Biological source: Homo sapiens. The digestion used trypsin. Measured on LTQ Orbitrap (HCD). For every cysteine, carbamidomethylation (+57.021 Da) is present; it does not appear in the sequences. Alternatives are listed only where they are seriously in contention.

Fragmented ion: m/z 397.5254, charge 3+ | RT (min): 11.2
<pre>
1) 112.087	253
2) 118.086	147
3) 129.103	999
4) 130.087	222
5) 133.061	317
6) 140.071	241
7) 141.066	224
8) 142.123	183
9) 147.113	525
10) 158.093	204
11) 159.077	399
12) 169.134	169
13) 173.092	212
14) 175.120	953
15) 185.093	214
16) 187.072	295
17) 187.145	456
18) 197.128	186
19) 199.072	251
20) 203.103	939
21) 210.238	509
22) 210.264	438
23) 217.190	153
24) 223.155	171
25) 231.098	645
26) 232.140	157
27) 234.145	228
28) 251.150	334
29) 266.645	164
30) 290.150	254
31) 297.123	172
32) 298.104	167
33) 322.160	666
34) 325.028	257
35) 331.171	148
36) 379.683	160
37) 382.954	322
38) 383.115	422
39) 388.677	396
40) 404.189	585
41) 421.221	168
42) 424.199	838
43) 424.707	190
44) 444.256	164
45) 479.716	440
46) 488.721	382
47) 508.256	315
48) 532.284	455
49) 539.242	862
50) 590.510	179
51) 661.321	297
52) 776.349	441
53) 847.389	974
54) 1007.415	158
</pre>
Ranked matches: {"ITEADEKNDR": "99%"}
Modifications: none
Calculated monoisotopic mass: 1189.5575 Da
Backbone bonds with an ion: 9 of 9
Species: Homo sapiens
Precursor neutral mass: 1189.554 Da
Order not shown by the fragments: none
Peak annotations: y_1 175.120 | y_2 290.150 | y_3 404.189 | y_4 532.284 | y_4^2+ 266.645 | y_5 661.321 | y_5^2+ 331.171 | y_6 776.349 | y_6^2+ 388.677 | y_7 847.389 | y_7^2+ 424.199 | y_8^2+ 488.721 | y_9^2+ 539.242 | y_1-NH3 158.093 | y_5-H2O^2+ 322.160 | y_6-H2O^2+ 379.683 | y_8-H2O^2+ 479.716 | b_2-H2O 197.128 | a_2 187.145 | int AD-CO 159.077 | int AD 187.072 | int TE-CO 203.103 | int TE 231.098 | imm. R-NH3 112.087